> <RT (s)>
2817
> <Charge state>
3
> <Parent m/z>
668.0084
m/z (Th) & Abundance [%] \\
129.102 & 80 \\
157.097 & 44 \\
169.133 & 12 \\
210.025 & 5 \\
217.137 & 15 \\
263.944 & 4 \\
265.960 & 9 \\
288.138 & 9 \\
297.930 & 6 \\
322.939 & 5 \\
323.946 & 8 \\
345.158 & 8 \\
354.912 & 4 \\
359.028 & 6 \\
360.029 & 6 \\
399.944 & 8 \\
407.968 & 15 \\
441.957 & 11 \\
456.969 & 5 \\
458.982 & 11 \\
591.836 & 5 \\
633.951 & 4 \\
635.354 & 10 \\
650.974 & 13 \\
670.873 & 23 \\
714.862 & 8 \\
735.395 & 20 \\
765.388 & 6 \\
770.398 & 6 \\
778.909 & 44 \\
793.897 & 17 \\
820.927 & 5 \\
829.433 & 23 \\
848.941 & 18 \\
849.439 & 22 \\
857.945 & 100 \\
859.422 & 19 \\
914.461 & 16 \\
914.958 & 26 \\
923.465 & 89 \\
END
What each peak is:
591.836  y10++
635.354  y11++
670.873  y12++
735.395  y13++
778.909  y14++
829.433  y15++
857.945  y16++
923.465  y17++
157.097  b1
288.138  b2
345.158  b3
770.398  y14-NH3++
820.927  y15-NH3++
848.941  y16-H2O++
849.439  y16-NH3++
914.461  y17-H2O++
914.958  y17-NH3++
129.102  a1
Proposed peptide: [Carbamyl]-IMGTSEASGLAPRRQEQK (weak)
Precursor neutral mass: 2001.003 Da

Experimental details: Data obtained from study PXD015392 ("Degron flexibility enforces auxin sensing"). Origin (species): Arabidopsis thaliana. In vitro ubiquitylation reactions stopped with urea, reduced and alkylated (or not), trypsin digested, desalted; C18 nano-LC 120 min gradient on Q Exactive Plus, Top10 DDA HCD; GG/LRGG remnant search. Digestion of the proteins employed trypsin. Note that the instrument was Q Exactive Plus.